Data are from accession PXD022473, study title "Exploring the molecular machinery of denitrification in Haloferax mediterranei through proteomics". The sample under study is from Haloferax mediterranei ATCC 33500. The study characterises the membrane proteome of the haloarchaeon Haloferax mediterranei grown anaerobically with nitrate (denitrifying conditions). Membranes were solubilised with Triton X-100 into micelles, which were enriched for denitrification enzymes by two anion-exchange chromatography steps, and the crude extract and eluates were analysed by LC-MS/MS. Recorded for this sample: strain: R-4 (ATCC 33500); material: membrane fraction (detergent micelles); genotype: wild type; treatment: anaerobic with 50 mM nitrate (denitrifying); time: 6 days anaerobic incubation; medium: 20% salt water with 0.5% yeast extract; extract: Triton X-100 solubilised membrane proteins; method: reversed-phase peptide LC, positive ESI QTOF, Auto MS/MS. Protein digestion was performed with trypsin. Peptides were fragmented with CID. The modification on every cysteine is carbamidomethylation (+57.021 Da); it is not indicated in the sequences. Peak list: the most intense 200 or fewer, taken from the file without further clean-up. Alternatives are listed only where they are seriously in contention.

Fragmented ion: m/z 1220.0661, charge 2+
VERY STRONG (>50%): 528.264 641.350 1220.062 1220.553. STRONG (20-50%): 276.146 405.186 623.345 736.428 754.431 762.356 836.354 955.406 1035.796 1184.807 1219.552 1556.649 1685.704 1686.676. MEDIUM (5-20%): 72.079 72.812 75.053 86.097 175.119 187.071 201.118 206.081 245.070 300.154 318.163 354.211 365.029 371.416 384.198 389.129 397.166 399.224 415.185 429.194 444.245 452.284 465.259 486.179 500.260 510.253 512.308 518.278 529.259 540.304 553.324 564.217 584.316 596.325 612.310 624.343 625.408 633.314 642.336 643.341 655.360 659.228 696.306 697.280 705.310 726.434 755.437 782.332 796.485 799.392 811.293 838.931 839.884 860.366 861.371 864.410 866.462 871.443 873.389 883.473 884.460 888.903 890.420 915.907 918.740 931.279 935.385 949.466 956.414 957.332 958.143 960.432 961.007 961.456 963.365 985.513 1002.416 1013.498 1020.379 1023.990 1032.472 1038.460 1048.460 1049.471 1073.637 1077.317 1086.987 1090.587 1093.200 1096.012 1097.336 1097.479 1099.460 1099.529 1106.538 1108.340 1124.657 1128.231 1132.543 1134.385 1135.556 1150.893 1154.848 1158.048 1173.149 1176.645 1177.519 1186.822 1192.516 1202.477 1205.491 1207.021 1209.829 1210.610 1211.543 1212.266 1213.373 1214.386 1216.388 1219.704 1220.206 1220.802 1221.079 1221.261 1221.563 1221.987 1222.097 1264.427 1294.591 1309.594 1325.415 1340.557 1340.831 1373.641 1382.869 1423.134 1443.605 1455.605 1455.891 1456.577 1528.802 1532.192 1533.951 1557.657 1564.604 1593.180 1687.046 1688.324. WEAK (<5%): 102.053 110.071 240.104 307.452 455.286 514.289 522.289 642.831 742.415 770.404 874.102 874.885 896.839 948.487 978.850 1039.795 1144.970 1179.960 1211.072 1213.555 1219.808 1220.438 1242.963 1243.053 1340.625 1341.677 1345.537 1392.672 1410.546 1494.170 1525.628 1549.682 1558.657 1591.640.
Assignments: 518.278 y4+, 633.314 y5+, 762.356 y6+, 890.420 y7+, 961.456 y8+, 1048.460 y9+, 1177.519 y10+, 1340.557 y11+, 1455.605 y12+, 1556.649 y13+, 1685.704 y14+, 415.185 b4+, 528.264 b5+, 641.350 b6+, 754.431 b7+, 883.473 b8+, 1099.529 b10+, 873.389 y7-NH3+, 1097.479 y19-NH3++, 397.166 b4-H2O+, 510.253 b5-H2O+, 623.345 b6-H2O+, 736.428 b7-H2O+, 1373.641 b12-H2O+, 102.053 a1+, 726.434 a7+, 1211.072 prec-H2O++, 1211.543 prec-NH3++, 1220.062 prec++, 300.154 int(GEL), 399.224 int(VGEL), 72.079 V immonium, 86.097 L/I immonium, 624.343 b6-H2O+ isotope, 755.437 b7+ isotope, 1049.471 y9+ isotope, 1557.657 y13+ isotope, 1558.657 y13+ 2nd isotope
Matches:
#1 EVGELLIETDYESAQEDLEEK 0.99
PTMs: none; Elemental formula: C104H163N23O44; Theoretical neutral mass: 2438.1224 Da; Matched intensity: 31%; Bond coverage: 14 of 20; Protein's organism: Haloferax mediterranei; Neutral mass: 2438.118 Da; Stretches of unproven order: E1-E4, L18-K21